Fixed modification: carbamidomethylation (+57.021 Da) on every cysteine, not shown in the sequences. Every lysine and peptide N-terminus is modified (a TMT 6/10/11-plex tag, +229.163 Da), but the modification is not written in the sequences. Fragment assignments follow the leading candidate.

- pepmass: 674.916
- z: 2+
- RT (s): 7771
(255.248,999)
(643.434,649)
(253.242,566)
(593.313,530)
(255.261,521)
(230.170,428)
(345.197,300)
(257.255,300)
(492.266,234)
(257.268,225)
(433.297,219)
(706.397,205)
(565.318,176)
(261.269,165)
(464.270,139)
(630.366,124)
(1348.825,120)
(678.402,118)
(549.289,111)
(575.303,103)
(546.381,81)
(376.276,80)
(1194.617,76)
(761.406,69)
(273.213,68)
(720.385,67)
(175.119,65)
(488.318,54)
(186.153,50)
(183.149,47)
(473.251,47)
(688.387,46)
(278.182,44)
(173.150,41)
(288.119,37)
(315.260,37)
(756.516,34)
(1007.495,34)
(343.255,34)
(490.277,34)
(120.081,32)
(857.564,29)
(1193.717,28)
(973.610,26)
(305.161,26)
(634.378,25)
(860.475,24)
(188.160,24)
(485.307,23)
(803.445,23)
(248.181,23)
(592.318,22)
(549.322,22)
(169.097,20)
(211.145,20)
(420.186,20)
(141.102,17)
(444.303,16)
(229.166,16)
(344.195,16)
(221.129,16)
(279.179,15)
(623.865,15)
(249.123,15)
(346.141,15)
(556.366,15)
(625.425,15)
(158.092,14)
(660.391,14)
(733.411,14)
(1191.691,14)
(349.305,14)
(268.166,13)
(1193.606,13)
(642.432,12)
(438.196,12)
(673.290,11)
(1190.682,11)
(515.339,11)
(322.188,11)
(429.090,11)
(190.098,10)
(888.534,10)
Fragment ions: {"y4": 643.434, "b3": 593.313, "cleaved tag": 230.170, "b1": 345.197, "b2": 492.266, "y2": 433.297, "b4": 706.397, "a3": 565.318, "a2": 464.270, "prec": 1348.825, "a4": 678.402, "b3-18": 575.303, "y3": 546.381, "y1": 376.276, "b4-18": 688.387, "y5": 756.516, "immonium F": 120.081, "y6": 857.564, "b5": 803.445, "y4-18": 625.425, "PIG internal": 268.166}
Candidate sequences:
1) DFTIPIGK - 99%
Calculated monoisotopic mass: 1347.8168 Da
Share of listed intensity explained: 45%
Backbone bonds with an ion: 7 of 7
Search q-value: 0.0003

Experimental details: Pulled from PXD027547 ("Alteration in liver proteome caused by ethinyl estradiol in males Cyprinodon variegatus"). The sample was obtained from Cyprinodon variegatus. The sample was digested using trypsin. Instrument | LTQ Orbitrap Elite.